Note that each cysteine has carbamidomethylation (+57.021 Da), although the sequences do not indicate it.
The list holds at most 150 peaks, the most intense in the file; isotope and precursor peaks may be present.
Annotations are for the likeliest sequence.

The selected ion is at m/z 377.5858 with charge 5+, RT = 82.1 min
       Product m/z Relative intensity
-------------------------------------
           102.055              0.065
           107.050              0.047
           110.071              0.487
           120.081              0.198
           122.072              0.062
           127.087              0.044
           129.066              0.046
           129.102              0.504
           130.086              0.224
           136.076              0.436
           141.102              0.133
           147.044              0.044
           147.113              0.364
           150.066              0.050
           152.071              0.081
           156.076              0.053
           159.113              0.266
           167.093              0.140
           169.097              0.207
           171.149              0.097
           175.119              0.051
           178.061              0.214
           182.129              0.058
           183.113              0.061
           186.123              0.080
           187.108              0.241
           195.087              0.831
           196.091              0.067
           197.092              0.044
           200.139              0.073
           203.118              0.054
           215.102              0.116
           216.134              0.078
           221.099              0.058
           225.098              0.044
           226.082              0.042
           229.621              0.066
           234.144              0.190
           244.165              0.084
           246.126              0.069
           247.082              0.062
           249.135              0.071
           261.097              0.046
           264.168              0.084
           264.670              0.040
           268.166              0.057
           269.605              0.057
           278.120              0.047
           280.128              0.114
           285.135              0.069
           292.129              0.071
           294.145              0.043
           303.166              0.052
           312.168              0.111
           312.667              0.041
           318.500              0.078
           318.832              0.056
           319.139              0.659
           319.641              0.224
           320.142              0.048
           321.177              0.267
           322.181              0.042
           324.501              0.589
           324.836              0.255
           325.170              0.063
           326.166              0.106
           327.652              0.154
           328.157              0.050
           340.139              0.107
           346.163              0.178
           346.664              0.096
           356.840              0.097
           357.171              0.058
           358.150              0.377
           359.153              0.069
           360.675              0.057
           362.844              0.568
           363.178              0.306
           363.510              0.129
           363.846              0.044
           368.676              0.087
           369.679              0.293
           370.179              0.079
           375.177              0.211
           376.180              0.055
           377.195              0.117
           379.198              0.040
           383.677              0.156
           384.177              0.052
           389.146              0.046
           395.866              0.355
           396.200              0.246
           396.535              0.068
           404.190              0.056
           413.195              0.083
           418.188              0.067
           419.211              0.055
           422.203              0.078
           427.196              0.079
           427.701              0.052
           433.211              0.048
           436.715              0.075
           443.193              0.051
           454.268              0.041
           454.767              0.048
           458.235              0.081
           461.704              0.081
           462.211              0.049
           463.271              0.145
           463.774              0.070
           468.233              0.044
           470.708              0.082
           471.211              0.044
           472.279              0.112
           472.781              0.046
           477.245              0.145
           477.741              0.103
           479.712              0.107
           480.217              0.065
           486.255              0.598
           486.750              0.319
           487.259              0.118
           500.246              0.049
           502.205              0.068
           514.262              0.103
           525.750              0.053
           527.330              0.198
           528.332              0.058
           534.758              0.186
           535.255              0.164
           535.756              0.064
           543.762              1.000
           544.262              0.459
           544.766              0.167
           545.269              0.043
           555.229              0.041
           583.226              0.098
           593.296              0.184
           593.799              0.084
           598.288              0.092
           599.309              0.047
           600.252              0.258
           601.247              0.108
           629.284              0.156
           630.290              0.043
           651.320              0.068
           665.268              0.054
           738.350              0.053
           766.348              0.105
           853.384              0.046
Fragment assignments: 147.113 -> y1, 234.144 -> y2, 321.177 -> y3, 458.235 -> y4, 229.621 -> y4++, 294.145 -> y5++, 436.715 -> y7++, 324.501 -> y8+++, 543.762 -> y9++, 362.844 -> y9+++, 593.296 -> y10++, 395.866 -> y10+++, 195.087 -> b2, 358.150 -> b3, 600.252 -> b5, 433.211 -> b11+++, 129.102 -> y1-H2O, 130.086 -> y1-NH3, 216.134 -> y2-H2O, 303.166 -> y3-H2O, 285.135 -> y5-H2O++, 477.245 -> y8-H2O++, 534.758 -> y9-H2O++, 340.139 -> b3-H2O, 583.226 -> b5-NH3, 167.093 -> a2, 187.108 -> VD-CO internal, 215.102 -> VD internal, 225.098 -> HS internal, 292.129 -> YQ internal, 500.246 -> DVRE internal, 514.262 -> VREE internal, 102.055 -> immonium E, 110.071 -> immonium H, 136.076 -> immonium Y, 196.091 -> b2 isotope, 322.181 -> y3 isotope, 324.836 -> y8+++ isotope, 325.170 -> y8+++ 2nd isotope, 359.153 -> b3 isotope, 363.178 -> y9+++ isotope, 363.510 -> y9+++ 2nd isotope, 363.846 -> y9+++ 3rd isotope, 396.200 -> y10+++ isotope, 396.535 -> y10+++ 2nd isotope, 535.255 -> y9-H2O++ isotope, 535.756 -> y9-H2O++ 2nd isotope, 544.262 -> y9++ isotope, 544.766 -> y9++ 2nd isotope, 545.269 -> y9++ 3rd isotope, 593.799 -> y10++ isotope
Proposed sequence: GHYQNVVDVREEHSSK 99%
Precursor error: +0.2 ppm; Intensity explained: 53%; Cleavages seen: 12 of 15; From protein: Semenogelin-2 (SEMG2, Q02383); Location: 218-233; Protein's organism: Homo sapiens; Observed mass: 1882.893 Da; Residues the ladder does not order: G1-H2, Q4-N5, R10-E11

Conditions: Taxon: Homo sapiens. Sample conditions: material: ejaculated spermatozoa. enzyme=trypsin. Fragmentation method: HCD.